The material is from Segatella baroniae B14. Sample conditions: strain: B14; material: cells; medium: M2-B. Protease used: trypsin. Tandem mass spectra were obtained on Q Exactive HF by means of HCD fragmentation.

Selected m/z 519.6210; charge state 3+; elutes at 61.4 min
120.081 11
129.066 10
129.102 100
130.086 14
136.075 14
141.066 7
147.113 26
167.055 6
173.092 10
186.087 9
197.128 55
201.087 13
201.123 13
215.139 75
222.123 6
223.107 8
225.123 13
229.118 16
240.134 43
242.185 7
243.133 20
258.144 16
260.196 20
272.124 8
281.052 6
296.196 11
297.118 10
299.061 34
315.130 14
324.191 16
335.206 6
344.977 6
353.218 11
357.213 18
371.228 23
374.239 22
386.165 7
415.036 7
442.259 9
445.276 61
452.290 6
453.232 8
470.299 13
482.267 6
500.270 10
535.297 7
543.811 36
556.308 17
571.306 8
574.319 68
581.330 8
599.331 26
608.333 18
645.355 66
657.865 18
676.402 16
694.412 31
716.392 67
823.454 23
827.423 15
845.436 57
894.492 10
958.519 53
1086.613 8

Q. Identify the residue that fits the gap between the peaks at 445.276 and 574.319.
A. Spacing 129.043 -> glutamate (E), residue mass 129.043.

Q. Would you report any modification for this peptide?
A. No, there is none to report.

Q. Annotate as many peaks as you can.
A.
147.113 → y1
260.196 → y2
374.239 → y3
445.276 → y4
574.319 → y5
645.355 → y6
716.392 → y7
845.436 → y8
958.519 → y9
1086.613 → y10
543.811 → y10 2+
608.333 → y11 2+
657.865 → y12 2+
243.133 → b2
129.102 → y1-H2O
130.086 → y1-NH3
242.185 → y2-H2O
357.213 → y3-NH3
556.308 → y5-H2O
827.423 → y8-H2O
535.297 → y10-NH3 2+
225.123 → b2-H2O
324.191 → b3-H2O
453.232 → b4-H2O
581.330 → b5-H2O
694.412 → b6-H2O
823.454 → b7-H2O
894.492 → b8-H2O
215.139 → a2
173.092 → int. EA-CO
186.087 → int. AN
201.087 → int. EA
201.123 → int. VE-CO
229.118 → int. VE
240.134 → int. EK-H2O
258.144 → int. EK
272.124 → int. EAA
297.118 → int. EAN-H2O
315.130 → int. EAN
353.218 → int. EKL-H2O
371.228 → int. EKL
386.165 → int. AEAN
470.299 → int. LVEK
500.270 → int. EKLE

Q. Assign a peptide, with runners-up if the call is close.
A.
1. ELVEKLEAAEANLK	99%

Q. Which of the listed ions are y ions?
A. y1, y2, y3, y4, y5, y6, y7, y8, y9, y10, y11 and y12.

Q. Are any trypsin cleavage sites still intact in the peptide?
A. Missed after K5; count 1.

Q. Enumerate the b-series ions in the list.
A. b2.